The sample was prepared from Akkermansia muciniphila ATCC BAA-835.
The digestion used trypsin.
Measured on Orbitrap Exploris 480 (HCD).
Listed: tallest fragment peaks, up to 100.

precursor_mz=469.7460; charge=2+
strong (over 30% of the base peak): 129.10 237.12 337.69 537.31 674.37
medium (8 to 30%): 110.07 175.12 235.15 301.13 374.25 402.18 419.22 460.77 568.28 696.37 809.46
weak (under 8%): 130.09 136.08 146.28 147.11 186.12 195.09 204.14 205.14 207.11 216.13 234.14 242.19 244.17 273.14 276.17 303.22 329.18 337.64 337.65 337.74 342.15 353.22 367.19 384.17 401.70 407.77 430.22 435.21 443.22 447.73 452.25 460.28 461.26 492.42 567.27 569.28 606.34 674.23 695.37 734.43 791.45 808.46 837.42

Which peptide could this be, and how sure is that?
TYHYAKR, 0.99

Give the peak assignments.
mz,ion
175.12,y1 +R
303.22,y2 +K
374.25,y3 +A
537.31,y4 +Y
674.37,y5 +H
337.69,y5^2+
419.22,y6^2+ +Y
402.18,b3 +TYH
384.17,b3-H2O
237.12,a2
273.14,int(YH-CO)
301.13,int(YH)
110.07,immonium H
136.08,immonium Y

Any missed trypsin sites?
1, namely after K6.

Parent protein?
Glycosyl hydrolase family 109 protein 1 (Amuc_0017, B2UL75), residues 253 to 259.

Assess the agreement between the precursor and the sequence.
Calculated m/z: 469.7458; error: +0.5 ppm.